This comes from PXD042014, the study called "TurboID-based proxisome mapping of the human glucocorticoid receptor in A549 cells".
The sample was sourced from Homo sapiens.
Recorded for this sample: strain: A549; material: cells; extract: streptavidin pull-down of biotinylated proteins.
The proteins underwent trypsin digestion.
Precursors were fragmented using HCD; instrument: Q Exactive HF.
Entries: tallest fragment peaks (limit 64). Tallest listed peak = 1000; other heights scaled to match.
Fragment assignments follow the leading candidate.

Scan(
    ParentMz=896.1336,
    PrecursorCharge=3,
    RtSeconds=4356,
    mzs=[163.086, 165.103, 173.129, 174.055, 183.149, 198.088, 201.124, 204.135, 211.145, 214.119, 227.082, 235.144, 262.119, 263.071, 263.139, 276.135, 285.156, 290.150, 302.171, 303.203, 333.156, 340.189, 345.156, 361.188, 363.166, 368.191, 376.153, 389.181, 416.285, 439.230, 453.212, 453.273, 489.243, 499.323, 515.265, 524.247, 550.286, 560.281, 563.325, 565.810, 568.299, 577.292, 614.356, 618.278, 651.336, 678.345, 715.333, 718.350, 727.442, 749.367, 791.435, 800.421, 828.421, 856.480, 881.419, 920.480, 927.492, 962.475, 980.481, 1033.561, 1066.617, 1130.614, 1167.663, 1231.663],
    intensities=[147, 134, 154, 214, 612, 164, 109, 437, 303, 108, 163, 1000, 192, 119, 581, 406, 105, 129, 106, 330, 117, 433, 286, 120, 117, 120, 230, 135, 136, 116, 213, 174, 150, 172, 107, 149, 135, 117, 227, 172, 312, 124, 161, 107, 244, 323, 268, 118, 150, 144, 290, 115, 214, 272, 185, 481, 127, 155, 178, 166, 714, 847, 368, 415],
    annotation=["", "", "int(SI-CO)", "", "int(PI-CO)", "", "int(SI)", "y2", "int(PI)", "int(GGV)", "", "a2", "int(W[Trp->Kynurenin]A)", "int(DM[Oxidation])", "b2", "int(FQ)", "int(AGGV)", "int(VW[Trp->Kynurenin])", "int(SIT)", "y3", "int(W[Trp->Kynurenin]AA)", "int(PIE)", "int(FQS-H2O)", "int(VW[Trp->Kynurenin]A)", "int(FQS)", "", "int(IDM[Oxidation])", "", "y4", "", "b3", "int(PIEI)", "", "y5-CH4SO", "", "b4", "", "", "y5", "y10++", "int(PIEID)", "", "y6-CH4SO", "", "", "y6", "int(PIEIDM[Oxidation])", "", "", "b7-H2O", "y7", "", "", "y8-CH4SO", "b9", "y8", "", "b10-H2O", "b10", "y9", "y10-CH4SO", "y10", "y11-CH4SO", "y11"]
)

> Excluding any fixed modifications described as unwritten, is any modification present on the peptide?
Yes. To report: oxidation to kynurenine on W3 and oxidation on M21.

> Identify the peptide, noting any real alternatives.
YVW[Trp->Kynurenin]AATAGGVFQSITPIEIDM[Oxidation]IVGK, probability 90%

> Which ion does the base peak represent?
Peak m/z 235.144 -> a2: the first 2 residues (YV), charge 1+, minus CO.

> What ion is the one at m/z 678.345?
m/z 678.345 is assigned as y6, that is, the last 6 residues (DMIVGK), charge 1+.

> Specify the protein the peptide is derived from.
Profilin-2 (PFN2, P35080), residues 30 to 54.

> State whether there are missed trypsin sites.
No, none.